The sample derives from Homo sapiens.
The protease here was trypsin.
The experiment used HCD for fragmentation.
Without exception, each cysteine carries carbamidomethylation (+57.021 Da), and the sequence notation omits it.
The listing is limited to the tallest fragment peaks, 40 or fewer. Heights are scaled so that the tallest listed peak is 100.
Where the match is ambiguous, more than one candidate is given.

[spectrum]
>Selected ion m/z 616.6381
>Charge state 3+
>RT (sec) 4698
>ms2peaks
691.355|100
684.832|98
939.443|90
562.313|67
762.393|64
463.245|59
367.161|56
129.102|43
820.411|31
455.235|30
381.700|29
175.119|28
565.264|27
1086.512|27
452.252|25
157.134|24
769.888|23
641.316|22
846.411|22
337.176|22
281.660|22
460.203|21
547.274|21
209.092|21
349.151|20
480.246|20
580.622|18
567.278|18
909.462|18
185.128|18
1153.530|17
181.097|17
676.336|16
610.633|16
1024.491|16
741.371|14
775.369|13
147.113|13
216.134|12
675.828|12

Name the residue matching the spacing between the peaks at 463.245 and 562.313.
Peak-to-peak difference 99.068; matches valine (V), residue mass 99.068.

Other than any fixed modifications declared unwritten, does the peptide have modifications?
Yes, the peptide is modified: cyclisation to pyroglutamate on the N-terminus.

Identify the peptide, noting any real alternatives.
[Gln->pyro-Glu]-QPTGLSKEDFAEVCKR (0.99)

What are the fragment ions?
175.119: y1+ +R, 463.245: y3+ +CK, 562.313: y4+ +V, 281.660: y4++, 691.355: y5+ +E, 762.393: y6+ +A, 381.700: y6++, 909.462: y7+ +F, 455.235: y7++, 1024.491: y8+ +D, 1153.530: y9+ +E, 641.316: y10++ +K, 684.832: y11++ +S, 741.371: y12++ +L, 769.888: y13++ +G, 820.411: y14++ +T, 547.274: y14+++, 209.092: b2+ +[Gln->pyro-Glu]-QP, 367.161: b4+ +TG, 480.246: b5+ +L, 567.278: b6+ +S, 939.443: b9+ +KED, 1086.512: b10+ +F, 337.176: y5-H2O++, 675.828: y11-H2O++, 349.151: b4-H2O+, 181.097: a2+, 452.252: a5+, 610.633: precursor-H2O+++, 216.134: int(SK), 460.203: int(SKED)